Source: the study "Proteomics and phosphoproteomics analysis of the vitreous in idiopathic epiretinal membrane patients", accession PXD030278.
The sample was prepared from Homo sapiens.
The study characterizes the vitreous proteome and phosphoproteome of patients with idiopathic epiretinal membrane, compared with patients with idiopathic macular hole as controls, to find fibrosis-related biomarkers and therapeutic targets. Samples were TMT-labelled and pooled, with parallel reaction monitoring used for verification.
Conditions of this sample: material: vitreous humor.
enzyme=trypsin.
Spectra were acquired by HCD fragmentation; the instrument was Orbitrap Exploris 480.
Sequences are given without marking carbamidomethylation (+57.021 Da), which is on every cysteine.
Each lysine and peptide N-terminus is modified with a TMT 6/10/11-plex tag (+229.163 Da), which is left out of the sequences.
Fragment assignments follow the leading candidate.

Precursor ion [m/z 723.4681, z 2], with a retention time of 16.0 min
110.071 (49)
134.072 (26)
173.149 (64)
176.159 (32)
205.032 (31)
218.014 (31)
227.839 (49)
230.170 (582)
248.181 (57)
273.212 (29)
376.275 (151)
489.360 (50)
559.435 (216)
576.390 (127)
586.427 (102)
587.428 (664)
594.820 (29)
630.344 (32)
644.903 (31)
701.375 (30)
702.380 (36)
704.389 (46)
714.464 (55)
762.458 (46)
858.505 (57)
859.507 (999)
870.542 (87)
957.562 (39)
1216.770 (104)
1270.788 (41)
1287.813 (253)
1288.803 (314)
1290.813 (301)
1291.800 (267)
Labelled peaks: cleaved tag 230.170; y1 376.275; y2 489.360; a1 559.435; y3 576.390; b1 587.428; precursor-H2O 2+ 714.464; y5 762.458; y6 859.507; b4 870.542
Ranking:
1. KPGESLK (high)
Elemental formula: C57[13C]12H119N12[15N]3O17; Precursor mass error: -0.4 ppm; Cleavages seen: 5 of 6; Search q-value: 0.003; Precursor neutral mass: 1444.922 Da; Order not shown by the fragments: G3-E4